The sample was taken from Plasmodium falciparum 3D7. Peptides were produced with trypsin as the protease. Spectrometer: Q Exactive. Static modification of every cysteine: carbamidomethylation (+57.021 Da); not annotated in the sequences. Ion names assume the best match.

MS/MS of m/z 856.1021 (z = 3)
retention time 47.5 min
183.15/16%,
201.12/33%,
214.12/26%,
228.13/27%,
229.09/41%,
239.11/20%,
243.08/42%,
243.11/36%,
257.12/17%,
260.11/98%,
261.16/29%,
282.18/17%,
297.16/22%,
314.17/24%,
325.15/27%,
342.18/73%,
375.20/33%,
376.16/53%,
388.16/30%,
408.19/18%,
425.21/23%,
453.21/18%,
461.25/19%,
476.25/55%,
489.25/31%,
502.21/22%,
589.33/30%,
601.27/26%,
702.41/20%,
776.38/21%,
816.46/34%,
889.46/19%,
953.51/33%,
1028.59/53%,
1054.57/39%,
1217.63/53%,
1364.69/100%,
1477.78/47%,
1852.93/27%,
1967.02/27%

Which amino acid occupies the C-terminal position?
Lysine [K].

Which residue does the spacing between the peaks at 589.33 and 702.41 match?
It works out to 113.08, which fits leucine or isoleucine (L/I) (residue mass 113.08).

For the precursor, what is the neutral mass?
2565.284 Da [(m/z − 1.00728) × 3].

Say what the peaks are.
261.16: y2, 375.20: y3, 476.25: y4, 589.33: y5, 702.41: y6, 816.46: y7, 953.51: y8, 1054.57: y9, 1217.63: y10, 1364.69: y11, 1477.78: y12, 1852.93: y15, 260.11: b2, 388.16: b3, 502.21: b4, 601.27: b5, 243.08: b2-17, 214.12: int(NV), 228.13: int(IN), 229.09: int(NN), 239.11: int(TH), 243.11: int(QN), 257.12: int(QQ), 342.18: int(QNV), 376.16: int(NNF), 489.25: int(INNF)

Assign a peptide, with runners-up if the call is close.
* MQQNVINNFIFYTHNLLTNNK | near certain

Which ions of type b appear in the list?
b2, b3, b4 and b5.

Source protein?
Uncharacterized protein (PF3D7_1327400, A0A5K1K8S4), residues 200 to 220.

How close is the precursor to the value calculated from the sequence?
With a calculated m/z of 856.1006, the error comes to +1.8 ppm.